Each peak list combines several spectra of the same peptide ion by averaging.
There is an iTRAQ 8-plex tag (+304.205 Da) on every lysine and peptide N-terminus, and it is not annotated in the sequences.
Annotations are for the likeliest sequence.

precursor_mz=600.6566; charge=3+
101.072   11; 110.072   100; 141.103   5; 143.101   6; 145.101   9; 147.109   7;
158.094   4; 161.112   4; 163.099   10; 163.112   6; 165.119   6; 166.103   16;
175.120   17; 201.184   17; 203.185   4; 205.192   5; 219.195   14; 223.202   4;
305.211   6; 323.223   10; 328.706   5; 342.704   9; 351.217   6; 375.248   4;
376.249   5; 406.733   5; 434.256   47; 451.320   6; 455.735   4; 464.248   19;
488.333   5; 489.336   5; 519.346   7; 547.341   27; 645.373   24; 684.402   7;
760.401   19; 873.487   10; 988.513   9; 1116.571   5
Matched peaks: {"175.120": "y1", "645.373": "y6", "760.401": "y7", "873.487": "y8", "988.513": "y9", "1116.571": "y10", "434.256": "b1", "547.341": "b2", "684.402": "b3", "342.704": "b3++", "406.733": "b4++", "464.248": "b5++", "158.094": "y1-NH3", "455.735": "b5-NH3++", "519.346": "a2", "101.072": "immonium Q", "110.072": "immonium H", "305.211": "cleaved tag"}
Top hit: EIHQDLN[+0.9840]GQLTAR
Confidence: confident, 99%
Calculated mass: 1798.9480 Da | Explained intensity: 68% | Bond coverage: 8 of 12 | Protein: Phospho-2-dehydro-3-deoxyheptonate aldolase, Tyr-sensitive (aroF, P00888) | Position in protein: 342-354 | Order not shown by the fragments: G8-A12

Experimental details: The sample originates from Escherichia coli. Fragmentation mode: HCD.